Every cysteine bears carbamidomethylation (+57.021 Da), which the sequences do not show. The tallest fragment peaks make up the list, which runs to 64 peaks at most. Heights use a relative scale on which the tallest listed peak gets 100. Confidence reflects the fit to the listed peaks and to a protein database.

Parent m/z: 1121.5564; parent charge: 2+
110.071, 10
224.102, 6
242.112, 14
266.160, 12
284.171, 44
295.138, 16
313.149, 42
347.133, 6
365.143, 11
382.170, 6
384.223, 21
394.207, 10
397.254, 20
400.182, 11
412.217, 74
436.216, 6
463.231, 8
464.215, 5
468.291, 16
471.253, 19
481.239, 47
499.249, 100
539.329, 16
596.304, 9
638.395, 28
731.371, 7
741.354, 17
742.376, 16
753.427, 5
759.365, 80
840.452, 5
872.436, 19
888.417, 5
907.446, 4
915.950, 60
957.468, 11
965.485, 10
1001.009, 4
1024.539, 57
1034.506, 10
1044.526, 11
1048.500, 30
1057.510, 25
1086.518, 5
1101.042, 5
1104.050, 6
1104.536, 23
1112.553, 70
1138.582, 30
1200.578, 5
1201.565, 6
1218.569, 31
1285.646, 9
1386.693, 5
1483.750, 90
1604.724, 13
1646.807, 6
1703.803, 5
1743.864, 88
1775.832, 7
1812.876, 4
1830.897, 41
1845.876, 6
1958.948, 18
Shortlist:
  PGSAVSPYPTFNPSSDVAALHK (99%)
Modified residues: none
Elemental formula: C101H152N26O32
Monoisotopic mass: 2241.1066 Da
Precursor mass error: -3.7 ppm
Share of listed intensity explained: 91%
Cleavages seen: 19 of 21
Protein match: Annexin A1 (ANXA1, P04083)
Taxon: Homo sapiens
Labelled peaks: 284.171 (y2), 397.254 (y3), 468.291 (y4), 539.329 (y5), 638.395 (y6), 753.427 (y7), 840.452 (y8), 1024.539 (y10), 1138.582 (y11), 1285.646 (y12), 1386.693 (y13), 1483.750 (y14), 742.376 (y14 2+), 1646.807 (y15), 1743.864 (y16), 872.436 (y16 2+), 1830.897 (y17), 915.950 (y17 2+), 965.485 (y18 2+), 1001.009 (y19 2+), 1044.526 (y20 2+), 242.112 (b3), 313.149 (b4), 412.217 (b5), 499.249 (b6), 596.304 (b7), 759.365 (b8), 957.468 (b10), 1104.536 (b11), 1218.569 (b12), 1604.724 (b16), 1845.876 (b19), 1958.948 (b20), 1048.500 (b21 2+), 266.160 (y2-H2O), 1812.876 (y17-H2O), 907.446 (y17-NH3 2+), 224.102 (b3-H2O), 295.138 (b4-H2O), 394.207 (b5-H2O), 481.239 (b6-H2O), 741.354 (b8-H2O), 1086.518 (b11-H2O), 384.223 (a5), 471.253 (a6), 731.371 (a8), 1112.553 (prec-H2O 2+), 110.071 (imm. H)

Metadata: Sample origin: Homo sapiens. Fragmentation used: HCD.